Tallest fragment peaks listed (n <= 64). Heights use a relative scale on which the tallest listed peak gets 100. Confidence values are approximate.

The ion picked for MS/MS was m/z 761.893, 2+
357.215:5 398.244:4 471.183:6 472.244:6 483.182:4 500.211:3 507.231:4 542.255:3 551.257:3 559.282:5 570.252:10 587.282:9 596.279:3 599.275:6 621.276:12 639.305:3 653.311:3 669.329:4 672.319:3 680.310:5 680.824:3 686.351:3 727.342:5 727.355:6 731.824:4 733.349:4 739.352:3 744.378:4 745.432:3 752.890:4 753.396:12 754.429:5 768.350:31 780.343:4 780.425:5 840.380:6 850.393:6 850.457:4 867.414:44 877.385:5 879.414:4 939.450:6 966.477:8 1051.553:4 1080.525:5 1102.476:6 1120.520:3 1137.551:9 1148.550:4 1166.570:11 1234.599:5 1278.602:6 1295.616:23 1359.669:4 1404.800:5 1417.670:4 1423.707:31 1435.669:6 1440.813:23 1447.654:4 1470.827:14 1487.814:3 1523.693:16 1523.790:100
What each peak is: 850.457 y8, 1051.553 y10 +SN, 1166.570 y11 +N(+0.98), 1295.616 y12 +E, 1423.707 y13 +K, 357.215 b3 +VKE, 472.244 b4 +N(+0.98), 559.282 b5 +S, 1234.599 b11, 653.311 b12++ +A, 1148.550 y11-H2O, 1278.602 y12-NH3, 639.305 y12-H2O++, 542.255 b5-NH3, 1359.669 b13-NH3, 752.890 parent-H2O++
Peptide call: VKEN(+0.98)SNFTAELAAK (confidence 0.99)
Elemental formula: C66H107N17O24
Calculated monoisotopic mass: 1521.7675 Da
Share of listed intensity explained: 21%
Backbone bonds with an ion: 8 of 13

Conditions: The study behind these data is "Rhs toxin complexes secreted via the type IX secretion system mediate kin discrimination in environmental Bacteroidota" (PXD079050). The sample under study is from Chryseobacterium nematophagum. Recorded for this sample: material: culture supernatant (secreted proteins); genotype: wild type; time: overnight culture; extract: TCA precipitation. Protease for the digest: trypsin. MS/MS acquired on timsTOF HT.